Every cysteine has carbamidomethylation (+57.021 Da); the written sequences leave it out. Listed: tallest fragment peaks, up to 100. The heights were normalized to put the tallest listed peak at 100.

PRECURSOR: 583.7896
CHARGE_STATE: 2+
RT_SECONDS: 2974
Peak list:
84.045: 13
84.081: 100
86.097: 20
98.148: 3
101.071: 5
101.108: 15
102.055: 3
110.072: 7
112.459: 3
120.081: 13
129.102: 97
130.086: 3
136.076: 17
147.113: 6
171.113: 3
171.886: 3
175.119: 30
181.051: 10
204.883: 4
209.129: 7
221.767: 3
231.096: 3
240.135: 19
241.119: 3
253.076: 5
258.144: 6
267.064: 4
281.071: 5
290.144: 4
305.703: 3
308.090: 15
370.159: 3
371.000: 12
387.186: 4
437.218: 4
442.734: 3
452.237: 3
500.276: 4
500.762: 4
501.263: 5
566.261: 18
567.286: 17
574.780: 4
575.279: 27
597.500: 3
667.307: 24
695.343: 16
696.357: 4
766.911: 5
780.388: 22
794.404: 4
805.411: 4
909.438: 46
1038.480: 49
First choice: KEELTEFDR
Assignment confidence: 99%
Alternatives: none found
Modified residues: none
Chemical formula: C50H79N13O19
Theoretical neutral mass: 1165.5615 Da
Bond coverage: 8 of 8
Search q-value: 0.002
Peak identities: immonium E-H2O (84.045); immonium K-NH3 (84.081); immonium L/I (86.097); a1 (101.108); immonium E (102.055); immonium F (120.081); y1 (175.119); b2-H2O (240.135); b2-NH3 (241.119); b2 (258.144); y2 (290.144); b3-NH3 (370.159); b3 (387.186); y3 (437.218); b4 (500.276); y4 (566.261); precursor-H2O 2+ (574.780); precursor-NH3 2+ (575.279); y5 (667.307); y6 (780.388); y7 (909.438); y8 (1038.480)

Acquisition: The sample: organism: Ixodes scapularis; material: saliva. The digesting enzyme was trypsin. The experiment used Q Exactive as its mass spectrometer.